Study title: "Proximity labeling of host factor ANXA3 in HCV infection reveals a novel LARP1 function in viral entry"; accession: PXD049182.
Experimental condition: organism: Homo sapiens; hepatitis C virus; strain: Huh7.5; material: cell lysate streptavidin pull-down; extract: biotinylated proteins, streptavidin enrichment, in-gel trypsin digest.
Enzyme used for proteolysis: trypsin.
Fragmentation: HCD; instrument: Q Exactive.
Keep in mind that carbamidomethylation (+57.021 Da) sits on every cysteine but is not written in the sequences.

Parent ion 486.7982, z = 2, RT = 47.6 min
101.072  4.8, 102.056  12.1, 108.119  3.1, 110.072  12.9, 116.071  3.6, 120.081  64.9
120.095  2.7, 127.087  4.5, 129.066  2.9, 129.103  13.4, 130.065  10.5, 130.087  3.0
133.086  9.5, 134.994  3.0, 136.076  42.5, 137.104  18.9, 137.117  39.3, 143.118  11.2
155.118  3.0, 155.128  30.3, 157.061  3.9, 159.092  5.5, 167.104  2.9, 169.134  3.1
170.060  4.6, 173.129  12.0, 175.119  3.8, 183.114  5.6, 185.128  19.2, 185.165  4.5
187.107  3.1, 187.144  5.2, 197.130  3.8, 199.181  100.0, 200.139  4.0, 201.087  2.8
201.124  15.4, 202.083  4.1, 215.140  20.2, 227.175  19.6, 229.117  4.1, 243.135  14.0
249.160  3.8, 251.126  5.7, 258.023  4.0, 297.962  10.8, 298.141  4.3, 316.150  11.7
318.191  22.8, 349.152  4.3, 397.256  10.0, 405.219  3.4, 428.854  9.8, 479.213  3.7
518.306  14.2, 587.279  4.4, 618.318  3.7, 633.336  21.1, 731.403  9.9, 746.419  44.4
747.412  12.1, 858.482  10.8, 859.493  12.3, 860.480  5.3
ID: ILIDSIYK[Label:13C(6)15N(2)] [secure]
Modifications: a heavy SILAC label on K8
Error: +3.7 ppm
Intensity explained: 46%
Bond coverage: 6 of 7
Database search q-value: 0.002
Protein: 1-phosphatidylinositol 4,5-bisphosphate phosphodiesterase eta-1 (PLCH1, Q4KWH8)
Location: 64-71
Measured neutral mass: 971.582 Da
Order not shown by the fragments: S5-I6
Annotation: 199.18 (a2) | 746.42 (y6) | 136.08 (Imm-Y) | 137.12 (y1-H2O) | 155.13 (y1) | 318.19 (y2) | 633.34 (y5) | 227.18 (b2) | 518.31 (y4) | 859.49 (y7) | 316.15 (internal IDS) | 298.14 (internal IDS-H2O) | 479.21 (internal DSIY)